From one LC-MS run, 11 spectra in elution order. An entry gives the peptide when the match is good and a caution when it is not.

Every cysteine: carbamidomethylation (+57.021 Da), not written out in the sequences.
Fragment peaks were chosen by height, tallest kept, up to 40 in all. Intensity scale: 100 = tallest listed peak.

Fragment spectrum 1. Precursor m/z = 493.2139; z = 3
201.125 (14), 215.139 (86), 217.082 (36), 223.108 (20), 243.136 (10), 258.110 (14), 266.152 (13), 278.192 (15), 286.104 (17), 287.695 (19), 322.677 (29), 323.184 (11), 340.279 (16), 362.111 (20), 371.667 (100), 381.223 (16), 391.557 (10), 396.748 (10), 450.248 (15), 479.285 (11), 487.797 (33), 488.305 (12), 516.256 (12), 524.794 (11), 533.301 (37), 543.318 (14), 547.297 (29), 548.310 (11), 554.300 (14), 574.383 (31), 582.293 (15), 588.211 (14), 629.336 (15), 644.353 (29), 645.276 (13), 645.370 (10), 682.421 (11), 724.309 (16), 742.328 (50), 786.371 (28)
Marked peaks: 340.279 y_3+ | 217.082 b_2+ | 682.421 y_6-H3PO4+ | 582.293 y_10-H3PO4++ | 286.104 b_3-H3PO4+
Assignment: SES[Phospho]LSNCS[Phospho]IGK[Label:2H(4)]K[Label:2H(4)]
P(correct): 40%
Runners-up: SESLS[Phospho]NCS[Phospho]IGK[Label:2H(4)]K[Label:2H(4)] (20%); SES[Phospho]LS[Phospho]NCSIGK[Label:2H(4)]K[Label:2H(4)] (15%)
These differ only in where the modification sits.

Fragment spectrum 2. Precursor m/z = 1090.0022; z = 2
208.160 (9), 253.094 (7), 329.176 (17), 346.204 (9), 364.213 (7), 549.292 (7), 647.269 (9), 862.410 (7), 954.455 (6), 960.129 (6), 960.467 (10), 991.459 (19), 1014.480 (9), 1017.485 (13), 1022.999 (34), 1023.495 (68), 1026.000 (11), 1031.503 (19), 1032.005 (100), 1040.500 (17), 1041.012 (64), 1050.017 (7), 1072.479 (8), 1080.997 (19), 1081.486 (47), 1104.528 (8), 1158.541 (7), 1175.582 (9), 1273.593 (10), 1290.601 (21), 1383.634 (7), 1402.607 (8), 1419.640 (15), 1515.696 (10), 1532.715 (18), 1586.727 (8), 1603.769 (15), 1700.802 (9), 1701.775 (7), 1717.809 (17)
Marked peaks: 208.160 y_2+ | 647.269 y_6+ | 862.410 b_7+ | 991.459 b_8+ | 1104.528 b_9+ | 1175.582 b_10+ | 1290.601 b_11+ | 1419.640 b_12+ | 1532.715 b_13+ | 1603.769 b_14+ | 1717.809 b_15+ | 364.213 y_4-H3PO4+ | 549.292 y_6-H3PO4+ | 1158.541 b_10-NH3+ | 1273.593 b_11-NH3+ | 1402.607 b_12-NH3+ | 1515.696 b_13-NH3+ | 1586.727 b_14-NH3+ | 1700.802 b_15-NH3+ | 1041.012 precursor-H3PO4++ | 1080.997 precursor-H2O++ | 1081.486 precursor-NH3++
Assignment: QAQQER[Label:13C(6)]DELADEIANSS[Phospho]GK[Label:2H(4)]
P(correct): 80%
Runners-up: QAQQER[Label:13C(6)]DELADEIANS[Phospho]SGK[Label:2H(4)] (20%)
These differ only in where the modification sits.

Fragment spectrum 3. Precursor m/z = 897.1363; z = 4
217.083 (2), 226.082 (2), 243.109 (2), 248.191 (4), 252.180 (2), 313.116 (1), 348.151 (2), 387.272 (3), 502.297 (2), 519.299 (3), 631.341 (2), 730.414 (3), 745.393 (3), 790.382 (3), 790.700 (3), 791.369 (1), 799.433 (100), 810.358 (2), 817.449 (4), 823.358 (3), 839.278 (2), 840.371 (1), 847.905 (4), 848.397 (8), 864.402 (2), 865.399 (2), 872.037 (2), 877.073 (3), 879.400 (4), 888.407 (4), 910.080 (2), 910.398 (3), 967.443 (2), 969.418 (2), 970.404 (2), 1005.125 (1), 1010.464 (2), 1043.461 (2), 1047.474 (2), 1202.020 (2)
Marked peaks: 248.191 y_2+ | 872.037 y_21+++ | 217.083 b_2+ | 1202.020 y_20-H3PO4++ | 313.116 b_3-H2O+
Assignment: DTNQEDGVIIS[Phospho]EHGEDEM[Oxidation]DMESEK[Label:2H(4)]EEEK[Label:2H(4)]PK[Label:2H(4)]
P(correct): 15%
Runners-up: DTNQEDGVIISEHGEDEMDM[Oxidation]ES[Phospho]EK[Label:2H(4)]EEEK[Label:2H(4)]PK[Label:2H(4)] (15%); DTNQEDGVIISEHGEDEM[Oxidation]DMES[Phospho]EK[Label:2H(4)]EEEK[Label:2H(4)]PK[Label:2H(4)] (10%)
These differ only in where the modification sits.

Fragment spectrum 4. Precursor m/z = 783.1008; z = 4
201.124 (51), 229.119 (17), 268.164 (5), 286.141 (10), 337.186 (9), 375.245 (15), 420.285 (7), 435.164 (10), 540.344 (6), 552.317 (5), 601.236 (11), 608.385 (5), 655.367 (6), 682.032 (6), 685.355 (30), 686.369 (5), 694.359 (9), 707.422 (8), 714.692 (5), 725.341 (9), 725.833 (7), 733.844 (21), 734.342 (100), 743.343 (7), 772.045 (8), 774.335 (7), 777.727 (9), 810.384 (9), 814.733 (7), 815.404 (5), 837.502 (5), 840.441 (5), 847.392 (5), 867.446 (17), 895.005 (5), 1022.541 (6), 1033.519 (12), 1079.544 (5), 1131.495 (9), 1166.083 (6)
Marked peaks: 375.245 y_3+ | 420.285 y_7++ | 608.385 y_10++ | 229.119 b_2+ | 286.141 b_3+ | 895.005 y_15-H3PO4++ | 201.124 a_2+
Assignment: DLGS[Phospho]TEDGDGTDDFLT[Phospho]DK[Label:2H(4)]EDEK[Label:2H(4)]AK[Label:2H(4)]PPR[Label:13C(6)]
P(correct): 45%
Runners-up: DLGST[Phospho]EDGDGTDDFLT[Phospho]DK[Label:2H(4)]EDEK[Label:2H(4)]AK[Label:2H(4)]PPR[Label:13C(6)] (25%); DLGSTEDGDGT[Phospho]DDFLT[Phospho]DK[Label:2H(4)]EDEK[Label:2H(4)]AK[Label:2H(4)]PPR[Label:13C(6)] (15%)
These differ only in where the modification sits.

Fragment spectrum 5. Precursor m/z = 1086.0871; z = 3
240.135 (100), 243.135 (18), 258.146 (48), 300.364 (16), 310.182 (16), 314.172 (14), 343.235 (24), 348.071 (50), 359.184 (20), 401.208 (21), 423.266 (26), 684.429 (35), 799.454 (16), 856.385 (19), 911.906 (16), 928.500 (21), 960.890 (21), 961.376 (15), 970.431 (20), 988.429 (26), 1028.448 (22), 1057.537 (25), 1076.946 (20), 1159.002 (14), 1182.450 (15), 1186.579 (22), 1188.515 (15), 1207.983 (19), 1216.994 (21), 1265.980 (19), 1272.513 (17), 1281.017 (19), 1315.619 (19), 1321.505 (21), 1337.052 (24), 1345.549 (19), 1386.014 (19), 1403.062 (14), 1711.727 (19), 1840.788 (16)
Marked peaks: 310.182 y_2+ | 423.266 y_3+ | 684.429 y_5+ | 799.454 y_6+ | 928.500 y_7+ | 1057.537 y_8+ | 1186.579 y_9+ | 1315.619 y_10+ | 258.146 b_3+ | 1076.946 y_17-H3PO4++ | 1207.983 y_19-H3PO4++ | 240.135 b_3-H2O+ | 314.172 int ALE
Assignment: VSALEEDM[Oxidation]DDVES[Phospho]S[Phospho]EEEEEEDEK[Label:2H(4)]LER[Label:13C(6)]
P(correct): 85%
Formula: C116[13C]6H190[2H]4N30O67P2S; Precursor error: +1.6 ppm; Intensity explained: 41%; Bond coverage: 9 of 25; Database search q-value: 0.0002; Order taken from the database: V1-A3, L4-E16, E22-K23, E25-R26

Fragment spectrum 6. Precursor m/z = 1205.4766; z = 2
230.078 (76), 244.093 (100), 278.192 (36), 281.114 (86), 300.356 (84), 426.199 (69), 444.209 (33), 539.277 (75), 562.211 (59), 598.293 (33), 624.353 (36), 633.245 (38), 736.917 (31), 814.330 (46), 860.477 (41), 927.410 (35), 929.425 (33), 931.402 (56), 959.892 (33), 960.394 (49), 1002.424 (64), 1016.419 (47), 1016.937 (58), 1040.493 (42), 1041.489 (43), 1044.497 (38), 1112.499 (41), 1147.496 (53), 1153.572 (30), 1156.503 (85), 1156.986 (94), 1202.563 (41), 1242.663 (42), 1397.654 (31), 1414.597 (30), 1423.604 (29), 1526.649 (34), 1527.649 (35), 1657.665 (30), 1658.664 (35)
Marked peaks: 281.114 y_2+ | 598.293 y_5+ | 1016.419 y_9+ | 1112.499 b_9+ | 1526.649 b_13-H3PO4+ | 1657.665 b_14-H3PO4+ | 959.892 b_17-H3PO4++ | 1156.503 precursor-H3PO4++ | 960.394 b_17-H3PO4++ iso1 | 1527.649 b_13-H3PO4+ iso1 | 1658.664 b_14-H3PO4+ iso1
Assignment: DEK[Label:2H(4)]K[Label:2H(4)]EESEES[Phospho]DDDMGFGLFD
P(correct): 45%
Runners-up: DEK[Label:2H(4)]K[Label:2H(4)]EES[Phospho]EESDDDMGFGLFD (45%)
These differ only in where the modification sits.

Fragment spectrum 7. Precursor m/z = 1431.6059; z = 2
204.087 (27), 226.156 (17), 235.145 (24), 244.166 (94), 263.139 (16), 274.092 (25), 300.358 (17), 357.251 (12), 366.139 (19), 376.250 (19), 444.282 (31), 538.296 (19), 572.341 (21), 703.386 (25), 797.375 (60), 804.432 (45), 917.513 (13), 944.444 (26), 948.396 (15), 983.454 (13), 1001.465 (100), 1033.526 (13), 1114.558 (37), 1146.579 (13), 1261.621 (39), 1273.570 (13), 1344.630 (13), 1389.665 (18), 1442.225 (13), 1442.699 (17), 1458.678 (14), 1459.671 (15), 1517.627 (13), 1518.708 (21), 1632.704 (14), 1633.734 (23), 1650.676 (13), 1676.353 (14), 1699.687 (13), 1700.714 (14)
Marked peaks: 538.296 y_4+ | 797.375 y_7+ | 944.444 y_8+ | 1001.465 y_9+ | 1114.558 y_10+ | 1261.621 y_11+ | 1389.665 y_12+ | 1518.708 y_13+ | 1633.734 y_14+ | 983.454 y_9-H2O+ | 1650.676 b_18-H3PO4+
Assignment: AVFGES[Phospho]GGGGGSGEDEQFLGFGSDEEVR[Label:13C(6)]
P(correct): 50%
Runners-up: AVFGESGGGGGS[Phospho]GEDEQFLGFGSDEEVR[Label:13C(6)] (40%)
These differ only in where the modification sits.

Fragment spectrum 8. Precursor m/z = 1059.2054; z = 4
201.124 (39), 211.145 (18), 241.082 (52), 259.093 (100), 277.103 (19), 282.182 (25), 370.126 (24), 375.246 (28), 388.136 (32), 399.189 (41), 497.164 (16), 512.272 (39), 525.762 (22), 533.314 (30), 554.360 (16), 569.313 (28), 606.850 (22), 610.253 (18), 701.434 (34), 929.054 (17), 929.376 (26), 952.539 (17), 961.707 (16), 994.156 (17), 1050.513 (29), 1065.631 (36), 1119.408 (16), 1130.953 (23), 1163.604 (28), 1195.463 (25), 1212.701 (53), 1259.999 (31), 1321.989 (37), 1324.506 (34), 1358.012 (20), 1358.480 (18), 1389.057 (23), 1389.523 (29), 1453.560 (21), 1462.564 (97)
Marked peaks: 277.103 y_2+ | 1321.989 y_21++ | 1462.564 y_24++ | 201.124 b_2+ | 497.164 b_4+ | 610.253 b_5+ | 1050.513 b_9+ | 525.762 b_9++ | 1163.604 b_10+ | 259.093 y_2-H2O+ | 388.136 y_3-H2O+ | 1453.560 y_24-H2O++ | 399.189 b_4-H3PO4+ | 512.272 b_5-H3PO4+ | 952.539 b_9-H3PO4+ | 1065.631 b_10-H3PO4+ | 533.314 b_10-H3PO4++ | 1212.701 b_11-H3PO4+ | 606.850 b_11-H3PO4++ | 211.145 int PL | 282.182 int PLA | 569.313 int PPNLF
Assignment: SIS[Phospho]EIK[Label:2H(4)]PPNLFPLAPQEITHCHDEDDDEEEEEEEE
P(correct): 60%

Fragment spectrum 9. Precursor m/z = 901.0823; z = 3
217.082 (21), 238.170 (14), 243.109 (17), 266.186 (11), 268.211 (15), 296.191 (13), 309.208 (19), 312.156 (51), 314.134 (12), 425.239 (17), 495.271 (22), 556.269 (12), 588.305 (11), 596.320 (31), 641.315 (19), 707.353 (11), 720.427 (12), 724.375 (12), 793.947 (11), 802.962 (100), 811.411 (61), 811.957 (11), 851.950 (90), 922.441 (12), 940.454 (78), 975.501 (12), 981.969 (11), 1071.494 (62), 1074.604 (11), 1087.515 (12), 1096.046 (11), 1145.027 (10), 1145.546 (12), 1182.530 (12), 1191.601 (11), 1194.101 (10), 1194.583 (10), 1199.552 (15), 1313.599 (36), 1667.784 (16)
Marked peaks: 238.170 y_2+ | 309.208 y_3+ | 495.271 y_5+ | 596.320 y_6+ | 724.375 y_7+ | 811.411 y_8+ | 940.454 y_9+ | 1071.494 y_10+ | 1199.552 y_11+ | 1313.599 y_12+ | 1087.515 y_18++ | 1145.027 y_19++ | 217.082 b_2+ | 314.134 b_3+ | 641.315 b_6+ | 707.353 y_7-NH3+ | 922.441 y_9-H2O+ | 1182.530 y_11-NH3+ | 1194.101 y_21-H3PO4++ | 1191.601 b_10-H3PO4+ | 243.109 int NQ | 296.191 int YK[Label:2H(4)] | 312.156 int DPV | 425.239 int PVDI | 588.305 int PVDIY | 720.427 int PVDIYK[Label:2H(4)]
Assignment: TDPVDIYK[Label:2H(4)]S[Phospho]WVNQMESQTGEASK[Label:2H(4)]
P(correct): 99%
Formula: C112H166[2H]8N29O44PS; Precursor error: +0.8 ppm; Intensity explained: 64%; Bond coverage: 15 of 22; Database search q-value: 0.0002; Order taken from the database: T1-D2, Y7-V11, G19-E20, S22-K23

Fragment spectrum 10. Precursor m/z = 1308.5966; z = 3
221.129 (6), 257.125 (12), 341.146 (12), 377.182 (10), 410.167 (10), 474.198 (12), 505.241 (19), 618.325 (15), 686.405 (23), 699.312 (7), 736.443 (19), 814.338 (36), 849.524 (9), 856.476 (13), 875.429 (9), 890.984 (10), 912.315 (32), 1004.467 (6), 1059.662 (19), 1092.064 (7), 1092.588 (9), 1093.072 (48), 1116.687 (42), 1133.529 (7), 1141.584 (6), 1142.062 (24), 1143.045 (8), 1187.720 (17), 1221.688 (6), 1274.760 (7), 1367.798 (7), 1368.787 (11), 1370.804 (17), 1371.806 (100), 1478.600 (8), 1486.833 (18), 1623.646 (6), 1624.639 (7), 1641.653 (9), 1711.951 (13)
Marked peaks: 736.443 y_6+ | 849.524 y_7+ | 1059.662 y_9+ | 1116.687 y_10+ | 1187.720 y_11+ | 1274.760 y_12+ | 1371.806 y_13+ | 686.405 y_13++ | 1486.833 y_14+ | 1711.951 y_16+ | 856.476 y_16++ | 1142.062 y_21++ | 377.182 b_3+ | 505.241 b_4+ | 618.325 b_5+ | 875.429 b_7+ | 1004.467 b_8+ | 1478.600 b_12+ | 1641.653 b_13+ | 890.984 y_17-H3PO4++ | 1093.072 y_21-H3PO4++ | 1623.646 b_13-H2O+ | 1624.639 b_13-NH3+ | 221.129 a_2+ | 257.125 int QQ | 341.146 int PQD
Assignment: TFQQIQEEEDDDYPGSYS[Phospho]PQDPSAGPLLTEELIK[Label:2H(4)]
P(correct): 90%
Runners-up: TFQQIQEEEDDDYPGS[Phospho]YSPQDPSAGPLLTEELIK[Label:2H(4)] (5%)
These differ only in where the modification sits.
Formula: C168H248[2H]4N39O67P; Precursor error: +4.6 ppm; Intensity explained: 73%; Bond coverage: 16 of 33; Order taken from the database: T1-Q3, Q6-E7, E9-D12, P14-S18, P19-Q20, P26-L27, T29-K34

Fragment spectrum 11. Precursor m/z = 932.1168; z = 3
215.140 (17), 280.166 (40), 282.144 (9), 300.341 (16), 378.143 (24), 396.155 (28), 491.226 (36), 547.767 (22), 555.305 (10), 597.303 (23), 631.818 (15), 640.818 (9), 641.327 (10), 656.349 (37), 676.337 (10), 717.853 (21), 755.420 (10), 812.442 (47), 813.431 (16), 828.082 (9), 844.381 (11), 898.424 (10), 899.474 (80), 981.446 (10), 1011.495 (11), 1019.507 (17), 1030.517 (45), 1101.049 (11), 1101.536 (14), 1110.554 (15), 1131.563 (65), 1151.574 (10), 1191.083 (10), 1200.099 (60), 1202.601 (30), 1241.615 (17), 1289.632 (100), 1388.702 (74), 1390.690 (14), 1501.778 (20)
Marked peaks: 555.305 y_4+ | 656.349 y_5+ | 755.420 y_6+ | 812.442 y_7+ | 899.474 y_8+ | 1030.517 y_9+ | 1131.563 y_10+ | 1202.601 y_11+ | 1289.632 y_12+ | 1388.702 y_13+ | 1501.778 y_14+ | 1019.507 y_19++ | 1101.049 y_20++ | 1151.574 y_21++ | 1200.099 y_22++ | 215.140 b_2+ | 396.155 b_3+ | 1191.083 y_22-H2O++ | 1241.615 y_23-H3PO4++ | 378.143 b_3-H2O+
Assignment: LTT[Phospho]PTYGDLNHLVSATMSGVTTCLR[Label:13C(6)]
P(correct): 99%
Formula: C109[13C]6H191N32O42PS2; Precursor error: +4.0 ppm; Intensity explained: 69%; Bond coverage: 16 of 24; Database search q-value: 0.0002; Order taken from the database: L1-T2, G7-H11, T22-R25

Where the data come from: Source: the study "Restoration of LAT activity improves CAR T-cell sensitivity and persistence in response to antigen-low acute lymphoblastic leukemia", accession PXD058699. The sample was sourced from Homo sapiens. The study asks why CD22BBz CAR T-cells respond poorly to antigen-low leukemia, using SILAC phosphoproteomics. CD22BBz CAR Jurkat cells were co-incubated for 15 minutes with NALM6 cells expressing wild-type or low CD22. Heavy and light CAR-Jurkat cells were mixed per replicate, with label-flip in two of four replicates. Conditions of this sample: strain: Jurkat (CD22BBz CAR clone) co-incubated with NALM6; material: cells; time: 15 min co-incubation; extract: phosphopeptides (TiO2 and Fe-NTA enrichment); fraction: high pH fraction 6. Peptides were generated by digestion with trypsin. Mass spectrometer: Q Exactive HF-X. Fragmentation method: HCD.